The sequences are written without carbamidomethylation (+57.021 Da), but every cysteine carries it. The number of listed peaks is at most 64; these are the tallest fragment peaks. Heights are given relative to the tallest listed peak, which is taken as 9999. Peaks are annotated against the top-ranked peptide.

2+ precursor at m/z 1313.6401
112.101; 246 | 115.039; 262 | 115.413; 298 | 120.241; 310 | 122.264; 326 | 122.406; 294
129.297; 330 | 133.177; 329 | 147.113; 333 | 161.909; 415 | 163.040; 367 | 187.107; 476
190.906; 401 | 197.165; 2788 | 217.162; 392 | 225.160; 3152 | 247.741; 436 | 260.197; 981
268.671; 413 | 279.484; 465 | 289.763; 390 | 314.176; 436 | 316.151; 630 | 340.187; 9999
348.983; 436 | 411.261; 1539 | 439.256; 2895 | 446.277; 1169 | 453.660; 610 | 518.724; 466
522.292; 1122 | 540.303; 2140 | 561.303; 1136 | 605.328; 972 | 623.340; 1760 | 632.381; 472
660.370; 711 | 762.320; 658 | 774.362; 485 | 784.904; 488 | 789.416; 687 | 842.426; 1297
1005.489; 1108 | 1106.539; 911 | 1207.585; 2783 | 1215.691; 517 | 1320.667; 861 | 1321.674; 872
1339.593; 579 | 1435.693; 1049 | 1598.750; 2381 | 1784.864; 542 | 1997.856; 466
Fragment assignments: 147.113 y1, 260.197 y2, 446.277 y3, 561.303 y4, 660.370 y5, 789.416 y6, 1005.489 y8, 1106.539 y9, 1207.585 y10, 1320.667 y11, 1435.693 y12, 1598.750 y13, 1784.864 y15, 225.160 b2, 340.187 b3, 439.256 b4, 540.303 b5, 842.426 b8, 522.292 b5-18, 623.340 b6-18, 197.165 a2, 411.261 a4, 187.107 int. SV, 316.151 int. DVT, 1321.674 y11 iso1
Candidate: [+26.0157]-VVDVTTNSSVYDITTSEEVDWLK
Probability correct: 0.90
Could also be: nothing close
Modifications: an acetaldehyde adduct on the N-terminus; Calculated monoisotopic mass: 2625.2698 Da; Error: -1.6 ppm; Backbone bonds with an ion: 17 of 22; Order not shown by the fragments: V1-V2, T6-S8, S9-V10, S16-E17

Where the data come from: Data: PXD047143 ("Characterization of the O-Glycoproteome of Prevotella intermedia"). Species sampled: Prevotella intermedia ATCC 25611 = DSM 20706. Sample conditions: strain: ATCC 25611. Proteins were digested with trypsin. Data were collected on Orbitrap Fusion Lumos.